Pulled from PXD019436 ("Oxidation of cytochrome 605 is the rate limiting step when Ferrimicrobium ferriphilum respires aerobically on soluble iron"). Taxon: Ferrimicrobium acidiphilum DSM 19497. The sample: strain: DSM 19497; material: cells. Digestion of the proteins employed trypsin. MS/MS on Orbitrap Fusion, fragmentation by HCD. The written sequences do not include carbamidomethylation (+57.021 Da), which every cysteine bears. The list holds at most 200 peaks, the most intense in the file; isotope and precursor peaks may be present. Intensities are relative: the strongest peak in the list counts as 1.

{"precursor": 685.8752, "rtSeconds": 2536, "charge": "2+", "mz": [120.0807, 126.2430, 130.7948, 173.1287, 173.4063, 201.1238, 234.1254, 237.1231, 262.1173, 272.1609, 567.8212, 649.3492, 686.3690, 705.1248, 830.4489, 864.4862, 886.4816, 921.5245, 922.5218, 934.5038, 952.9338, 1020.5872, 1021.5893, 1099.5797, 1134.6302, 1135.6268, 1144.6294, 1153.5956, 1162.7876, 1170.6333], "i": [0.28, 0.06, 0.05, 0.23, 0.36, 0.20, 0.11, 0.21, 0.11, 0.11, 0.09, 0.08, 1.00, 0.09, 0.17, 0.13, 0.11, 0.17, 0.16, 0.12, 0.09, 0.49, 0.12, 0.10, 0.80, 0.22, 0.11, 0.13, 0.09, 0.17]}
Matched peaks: y2 +FA = 237.12, y11 = 1099.58, y12 +A = 1170.63, b2 +SI = 201.12, b3 +A = 272.16, b9 = 864.49, b10 +G = 921.52, b11 +V = 1020.59, b12 +N = 1134.63, b12^2 = 567.82, y12-17 = 1153.60, a2 = 173.13, NF-28 internal = 234.13, NF internal = 262.12, F immonium = 120.08, b10+i = 922.52, b11+i = 1021.59, b12+i = 1135.63
Best candidate: SIATLLHGAGVNFA [strong]
PTMs: none
Elemental formula: C62H99N17O18
Calculated mass: 1369.7354 Da
Matched intensity: 62%
Bond coverage: 6 of 13
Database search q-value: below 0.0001
Protein match: Anaerobic glycerol-3-phosphate dehydrogenase subunit C (glpC1, A0A0D8FV79)
Species: Ferrimicrobium acidiphilum
Peptide ends: one end was not made by the enzyme